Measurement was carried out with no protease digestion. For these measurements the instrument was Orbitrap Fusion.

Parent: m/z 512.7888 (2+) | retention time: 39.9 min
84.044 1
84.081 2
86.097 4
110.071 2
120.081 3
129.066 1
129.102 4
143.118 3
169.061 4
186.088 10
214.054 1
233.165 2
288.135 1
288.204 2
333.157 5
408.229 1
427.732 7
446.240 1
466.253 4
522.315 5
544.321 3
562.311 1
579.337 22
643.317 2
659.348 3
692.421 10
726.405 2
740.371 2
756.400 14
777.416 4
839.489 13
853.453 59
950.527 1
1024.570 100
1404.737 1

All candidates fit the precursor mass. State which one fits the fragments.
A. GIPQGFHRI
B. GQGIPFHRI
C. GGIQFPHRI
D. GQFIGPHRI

GQFIGPHRI, candidate D.

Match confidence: secure, 99%
Matched peaks:
y2+: 288.204
y4+: 522.315
y5+: 579.337
y6+: 692.421
y7+: 839.489
b2+: 186.088
b3+: 333.157
b4+: 446.240
y5-NH3+: 562.311
y8-NH3+: 950.527
b2-NH3+: 169.061
parent+: 1024.570
imm(Q-NH3): 84.044
imm(L/I): 86.097
imm(H): 110.071
imm(F): 120.081